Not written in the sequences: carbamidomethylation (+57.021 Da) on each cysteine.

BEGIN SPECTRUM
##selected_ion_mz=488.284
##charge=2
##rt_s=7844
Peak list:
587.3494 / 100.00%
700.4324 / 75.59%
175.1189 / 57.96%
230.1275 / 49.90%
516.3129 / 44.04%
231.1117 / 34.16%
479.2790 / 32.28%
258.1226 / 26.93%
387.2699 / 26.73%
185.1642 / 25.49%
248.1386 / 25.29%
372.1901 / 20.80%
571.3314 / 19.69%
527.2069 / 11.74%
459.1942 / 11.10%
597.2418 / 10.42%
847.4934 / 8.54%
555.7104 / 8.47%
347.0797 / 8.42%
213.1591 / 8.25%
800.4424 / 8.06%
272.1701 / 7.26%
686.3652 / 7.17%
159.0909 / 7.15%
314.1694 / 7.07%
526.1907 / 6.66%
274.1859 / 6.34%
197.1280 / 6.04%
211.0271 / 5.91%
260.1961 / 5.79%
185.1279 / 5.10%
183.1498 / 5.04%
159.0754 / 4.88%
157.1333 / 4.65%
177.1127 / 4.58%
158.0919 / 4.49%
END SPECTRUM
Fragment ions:
175.12 → y_1
274.19 → y_2
387.27 → y_3
516.31 → y_4
587.35 → y_5
700.43 → y_6
847.49 → y_7
158.09 → y_1-NH3
258.12 → b_2-H2O
372.19 → b_3-NH3
248.14 → a_2
479.28 → precursor-H2O²⁺
157.13 → internal-LA-CO
185.13 → internal-LA
185.16 → internal-LV-CO
213.16 → internal-LV
314.17 → internal-LAE
Putative peptide: QFLAELVR
How sure: 0.99
Modifications: none; Chemical formula: C45H74N12O12; Bonds covered: 7 of 7; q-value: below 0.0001; Protein match: Methyltransferase type 11 domain-containing protein (PA5459, Q9HTB1); Protein positions: 143-150; Taxon: Pseudomonas aeruginosa; Neutral mass: 974.553 Da

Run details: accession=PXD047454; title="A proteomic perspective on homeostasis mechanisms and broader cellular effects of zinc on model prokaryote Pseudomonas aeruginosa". Origin (species): Pseudomonas aeruginosa PAO1. The sample: material: cells; medium: M9 minimal medium; time: 16 h (mid-log phase). enzyme=trypsin. Data acquired on Q Exactive.